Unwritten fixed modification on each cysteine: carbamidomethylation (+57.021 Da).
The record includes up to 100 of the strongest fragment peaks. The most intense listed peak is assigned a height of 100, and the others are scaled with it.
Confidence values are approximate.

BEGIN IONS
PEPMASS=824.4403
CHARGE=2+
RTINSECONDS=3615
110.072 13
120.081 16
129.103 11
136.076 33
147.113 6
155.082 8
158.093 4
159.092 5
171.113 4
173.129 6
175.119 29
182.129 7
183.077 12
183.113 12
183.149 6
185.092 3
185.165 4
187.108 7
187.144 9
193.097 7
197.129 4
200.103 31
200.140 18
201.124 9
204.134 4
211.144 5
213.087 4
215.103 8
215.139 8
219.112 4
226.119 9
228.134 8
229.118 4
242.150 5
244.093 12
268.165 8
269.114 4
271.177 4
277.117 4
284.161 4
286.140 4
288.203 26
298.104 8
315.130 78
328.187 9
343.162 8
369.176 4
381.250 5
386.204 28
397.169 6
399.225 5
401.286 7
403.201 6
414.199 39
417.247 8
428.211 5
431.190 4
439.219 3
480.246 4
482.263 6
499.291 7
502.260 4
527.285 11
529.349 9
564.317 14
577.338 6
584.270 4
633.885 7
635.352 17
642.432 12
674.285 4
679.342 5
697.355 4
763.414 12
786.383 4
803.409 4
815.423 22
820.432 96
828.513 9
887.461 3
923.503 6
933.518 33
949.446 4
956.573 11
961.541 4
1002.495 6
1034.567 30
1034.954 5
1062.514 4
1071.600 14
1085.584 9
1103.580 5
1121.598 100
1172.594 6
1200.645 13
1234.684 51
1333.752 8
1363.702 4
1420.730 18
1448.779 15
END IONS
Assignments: y1 at 175.12, y2 at 288.20, y3 at 417.25, y4 at 564.32, y5 at 635.35, y6 at 763.41, y7 at 820.43, y8 at 933.52, y9 at 1034.57, y10 at 1121.60, y11 at 1234.68, y12 at 1333.75, y13 at 1448.78, b2 at 200.10, b3 at 315.13, b4 at 414.20, b5 at 527.29, y1-NH3 at 158.09, y2-NH3 at 271.18, y7-NH3 at 803.41, y10-H2O at 1103.58, b2-NH3 at 183.08, b3-NH3 at 298.10, b4-NH3 at 397.17, b7-H2O at 697.36, a4 at 386.20, a5 at 499.29, internal IG at 171.11, internal IS-CO at 173.13, internal IS-H2O at 183.11, internal DV-CO at 187.11, internal TI-CO at 187.14, internal TI-H2O at 197.13, internal IS at 201.12, internal DV at 215.10, internal TI at 215.14, internal AF at 219.11, internal QD at 244.09, internal FE at 277.12, internal DVI at 328.19, internal QDV at 343.16, F immonium at 120.08
Rank 1: AQDVISTIGQAFELR, almost certain
Molecular formula: C72H118N20O24
Calculated monoisotopic mass: 1646.8628 Da
Intensity explained: 66%
Bonds covered: 13 of 14
Residues whose order the peaks leave open: A1-Q2

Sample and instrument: This one is from Homo sapiens. MS2 fragmentation method: HCD.